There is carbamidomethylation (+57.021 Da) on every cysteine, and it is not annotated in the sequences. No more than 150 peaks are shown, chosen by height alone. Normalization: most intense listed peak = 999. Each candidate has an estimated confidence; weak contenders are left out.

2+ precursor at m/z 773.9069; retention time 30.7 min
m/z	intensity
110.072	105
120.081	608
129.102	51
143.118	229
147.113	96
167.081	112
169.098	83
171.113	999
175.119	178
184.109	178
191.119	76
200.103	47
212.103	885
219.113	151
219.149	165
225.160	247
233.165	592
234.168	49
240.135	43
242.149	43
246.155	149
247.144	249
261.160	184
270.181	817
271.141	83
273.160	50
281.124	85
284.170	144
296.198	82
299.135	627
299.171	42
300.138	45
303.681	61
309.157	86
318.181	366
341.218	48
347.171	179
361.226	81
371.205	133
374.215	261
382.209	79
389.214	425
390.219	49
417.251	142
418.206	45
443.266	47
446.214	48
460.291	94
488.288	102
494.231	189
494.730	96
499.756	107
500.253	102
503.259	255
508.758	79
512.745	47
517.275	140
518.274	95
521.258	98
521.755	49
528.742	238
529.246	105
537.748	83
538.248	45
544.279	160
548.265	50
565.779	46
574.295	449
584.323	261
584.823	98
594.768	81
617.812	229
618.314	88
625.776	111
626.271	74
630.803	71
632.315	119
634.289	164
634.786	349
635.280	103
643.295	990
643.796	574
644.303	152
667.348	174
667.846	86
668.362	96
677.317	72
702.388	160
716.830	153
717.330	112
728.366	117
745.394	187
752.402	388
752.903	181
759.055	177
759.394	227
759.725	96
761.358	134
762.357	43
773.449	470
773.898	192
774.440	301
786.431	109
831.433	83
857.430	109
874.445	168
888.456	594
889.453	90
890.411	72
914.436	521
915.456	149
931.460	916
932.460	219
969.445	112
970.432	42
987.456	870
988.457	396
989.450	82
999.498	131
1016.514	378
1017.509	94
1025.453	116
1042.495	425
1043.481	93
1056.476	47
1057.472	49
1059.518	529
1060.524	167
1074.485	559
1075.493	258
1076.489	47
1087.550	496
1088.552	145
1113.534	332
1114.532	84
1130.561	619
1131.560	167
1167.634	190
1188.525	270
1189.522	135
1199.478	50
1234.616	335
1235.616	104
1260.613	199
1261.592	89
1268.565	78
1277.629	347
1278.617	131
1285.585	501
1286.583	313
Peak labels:
- F immonium, 120.081
- a2, 143.118
- b2, 171.113
- y1, 175.119
- y2, 246.155
- b3, 270.181
- internal AVF, 318.181
- internal FAQ, 347.171
- y3, 374.215
- b4, 417.251
- a5, 460.291
- b5, 488.288
- y4, 503.259
- y9-H2O^2+, 521.258
- y9-H2O^2+ isotope, 521.755
- y10^2+, 565.779
- y5, 574.295
- y11-NH3^2+, 630.803
- y6-NH3, 728.366
- y6, 745.394
- prec^2+, 773.898
- y7, 874.445
- y8-NH3, 914.436
- y8, 931.460
- y8 isotope, 932.460
- y9-NH3, 1042.495
- y9, 1059.518
- y9 isotope, 1060.524
- y10-NH3, 1113.534
- y10-NH3 isotope, 1114.532
- y10, 1130.561
- y10 isotope, 1131.560
- y11, 1277.629
Putative peptide: VAVFAQGEK(+43.01)AEQAR
Match probability: 90%
PTMs: carbamylation on K9; Elemental formula: C66H107N21O22; Share of listed intensity explained: 33%; Backbone bonds with an ion: 12 of 13; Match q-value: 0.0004; Neutral mass: 1545.799 Da; Order taken from the database: V1-A2

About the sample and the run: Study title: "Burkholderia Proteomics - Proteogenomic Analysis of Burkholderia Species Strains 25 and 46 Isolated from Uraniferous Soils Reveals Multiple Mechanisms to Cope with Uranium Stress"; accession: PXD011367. In terms of species, the sample is from Burkholderia sp. H5.7(2011). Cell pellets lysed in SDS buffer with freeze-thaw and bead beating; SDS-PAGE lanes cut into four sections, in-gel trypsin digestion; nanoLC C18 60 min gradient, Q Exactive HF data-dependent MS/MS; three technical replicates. Digestion: trypsin.